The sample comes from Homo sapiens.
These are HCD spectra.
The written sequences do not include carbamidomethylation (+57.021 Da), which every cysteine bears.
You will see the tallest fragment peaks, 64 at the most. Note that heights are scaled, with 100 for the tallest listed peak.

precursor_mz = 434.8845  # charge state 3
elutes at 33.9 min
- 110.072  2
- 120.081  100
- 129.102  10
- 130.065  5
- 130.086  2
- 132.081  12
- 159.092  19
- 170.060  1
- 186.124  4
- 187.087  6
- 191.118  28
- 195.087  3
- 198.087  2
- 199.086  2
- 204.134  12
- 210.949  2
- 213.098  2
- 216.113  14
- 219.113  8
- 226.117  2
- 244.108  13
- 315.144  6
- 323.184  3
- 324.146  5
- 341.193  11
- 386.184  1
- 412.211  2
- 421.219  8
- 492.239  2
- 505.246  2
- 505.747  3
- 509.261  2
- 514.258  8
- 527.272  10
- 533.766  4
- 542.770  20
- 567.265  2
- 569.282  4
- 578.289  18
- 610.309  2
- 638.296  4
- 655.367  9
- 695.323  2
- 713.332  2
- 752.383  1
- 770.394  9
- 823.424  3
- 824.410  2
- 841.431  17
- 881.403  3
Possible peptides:
1. FAGWADKWHGK (confidence 99%)
PTMs: none
Elemental formula: C63H83N17O14
Precursor error: +0.9 ppm
Intensity explained: 88%
Bond coverage: 9 of 10
Protein: Aldehyde dehydrogenase X, mitochondrial (ALDH1B1, P30837)
Location: 149-159
Protein's organism: Homo sapiens
Order not fixed by the main ion series: G10-K11
Assigned peaks: 110.072 is immonium H, 120.081 is immonium F, 129.102 is y1-H2O+, 130.086 is y1-NH3+, 159.092 is immonium W, 186.124 is y2-H2O+, 191.118 is a2+, 195.087 is HG internal, 204.134 is y2+, 216.113 is GW-CO internal, 219.113 is b2+, 244.108 is GW internal, 315.144 is AGW internal, 323.184 is y3-H2O+, 324.146 is WH internal, 341.193 is y3+, 386.184 is AGWA internal, 412.211 is y7-H2O++, 421.219 is y7++, 505.747 is y8-NH3++, 509.261 is y4-H2O+, 514.258 is y8++, 527.272 is y4+, 533.766 is y9-H2O++, 542.770 is y9++, 567.265 is DKWH internal, 569.282 is y10-H2O++, 578.289 is y10++, 655.367 is y5+, 752.383 is y6-H2O+, 770.394 is y6+, 823.424 is y7-H2O+, 824.410 is y7-NH3+, 841.431 is y7+